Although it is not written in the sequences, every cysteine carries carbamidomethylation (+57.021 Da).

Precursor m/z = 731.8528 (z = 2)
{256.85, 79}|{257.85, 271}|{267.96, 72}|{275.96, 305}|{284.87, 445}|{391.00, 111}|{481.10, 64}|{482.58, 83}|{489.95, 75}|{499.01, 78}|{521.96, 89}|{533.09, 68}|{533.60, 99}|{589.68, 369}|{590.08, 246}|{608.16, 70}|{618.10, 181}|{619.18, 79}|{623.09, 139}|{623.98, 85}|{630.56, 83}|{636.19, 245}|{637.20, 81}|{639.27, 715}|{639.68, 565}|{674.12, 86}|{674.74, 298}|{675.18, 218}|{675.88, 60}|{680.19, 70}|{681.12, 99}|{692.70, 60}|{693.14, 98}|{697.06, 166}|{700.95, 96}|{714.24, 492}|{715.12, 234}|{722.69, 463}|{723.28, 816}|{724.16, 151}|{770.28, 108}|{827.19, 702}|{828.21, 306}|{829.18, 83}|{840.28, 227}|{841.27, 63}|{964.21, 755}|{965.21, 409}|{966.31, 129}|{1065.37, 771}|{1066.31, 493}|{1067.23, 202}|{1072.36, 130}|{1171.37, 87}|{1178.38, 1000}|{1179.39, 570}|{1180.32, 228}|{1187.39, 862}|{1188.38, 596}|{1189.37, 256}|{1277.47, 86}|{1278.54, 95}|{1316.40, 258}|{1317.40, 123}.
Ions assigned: y2 +EK at 275.96 | y3 +D at 391.00 | y4 +M at 521.96 | y5 +T at 623.09 | y6 +F at 770.28 | y7 +G at 827.19 | y8 +H at 964.21 | y8++ at 482.58 | y9 +T at 1065.37 | y9++ at 533.60 | y10 +L at 1178.38 | y10++ at 589.68 | y11 +V at 1277.47 | y11++ at 639.27 | y12++ +A at 674.74 | b3 +NAV at 284.87 | b5 +LT at 499.01 | b6 +H at 636.19 | b7 +G at 693.14 | b8 +F at 840.28 | b10 +TM at 1072.36 | b11 +D at 1187.39 | b12 +E at 1316.40 | b3-NH3 at 267.96 | b5-H2O at 481.10 | b6-H2O at 618.10 | b7-H2O at 675.18 | a6 at 608.16 | p-H2O++ at 722.69 | b6 13C at 637.20 | y7 13C at 828.21 | b8 13C at 841.27 | y8 13C at 965.21 | y9 13C at 1066.31 | y10 13C at 1179.39 | b11 13C at 1188.38 | b12 13C at 1317.40
Possible sequences: {"NAVLTHGFTMDEK": 0.99}
Calculated mass: 1461.6922 Da; Precursor error: -0.8 ppm; Backbone bonds with an ion: 12 of 12; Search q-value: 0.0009; Measured neutral mass: 1461.691 Da; Cleavage: one end was not made by the enzyme; Residues the ladder does not order: none

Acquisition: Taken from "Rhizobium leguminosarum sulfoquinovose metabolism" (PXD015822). The sample was obtained from Rhizobium cf. leguminosarum. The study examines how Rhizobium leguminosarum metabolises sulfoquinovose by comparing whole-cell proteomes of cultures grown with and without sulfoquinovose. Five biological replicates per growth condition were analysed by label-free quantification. Recorded for this sample: material: whole cell lysate; treatment: sulfoquinovose. Digestion of the proteins employed trypsin. Spectra were acquired by CID fragmentation; the instrument was LTQ Orbitrap Elite. Fragments were measured at unit resolution, so match them within 0.5 m/z.